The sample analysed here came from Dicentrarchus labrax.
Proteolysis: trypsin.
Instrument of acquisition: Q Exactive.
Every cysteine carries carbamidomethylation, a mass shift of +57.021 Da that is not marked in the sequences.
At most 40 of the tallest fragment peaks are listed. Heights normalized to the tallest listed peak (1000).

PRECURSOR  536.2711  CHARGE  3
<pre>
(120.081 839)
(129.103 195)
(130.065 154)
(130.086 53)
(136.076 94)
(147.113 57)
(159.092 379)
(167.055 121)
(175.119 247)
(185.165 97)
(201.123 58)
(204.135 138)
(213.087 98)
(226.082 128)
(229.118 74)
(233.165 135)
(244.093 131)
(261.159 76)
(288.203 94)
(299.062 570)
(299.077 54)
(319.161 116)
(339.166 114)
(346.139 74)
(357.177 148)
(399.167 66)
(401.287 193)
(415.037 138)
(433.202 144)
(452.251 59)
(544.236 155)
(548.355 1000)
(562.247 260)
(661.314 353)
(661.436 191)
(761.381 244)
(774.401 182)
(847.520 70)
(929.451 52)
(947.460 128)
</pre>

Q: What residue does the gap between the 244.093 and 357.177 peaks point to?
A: The match is leucine or isoleucine (L/I): gap 113.084, residue mass 113.084.

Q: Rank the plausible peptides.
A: ENIIDTFLVENDGK
ID confidence: confident
Next best: nothing close

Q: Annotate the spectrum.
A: 120.081 -> imm. F | 129.103 -> y1-18 | 130.086 -> y1-17 | 147.113 -> y1 | 204.135 -> y2 | 226.082 -> b2-18 | 244.093 -> b2 | 319.161 -> y3 | 339.166 -> b3-18 | 357.177 -> b3 | 433.202 -> y4 | 452.251 -> b4-18 | 544.236 -> y5-18 | 562.247 -> y5 | 661.314 -> y6 | 774.401 -> y7 | 929.451 -> b8-17
Probably co-isolated: KVGYTPDWIFLLR/3 at m/z 536.64, with 175.119 -> y1 | 288.203 -> y2 | 401.287 -> y3 | 548.355 -> y4 | 661.436 -> y5 | 761.381 -> b7 | 847.520 -> y6 | 947.460 -> b8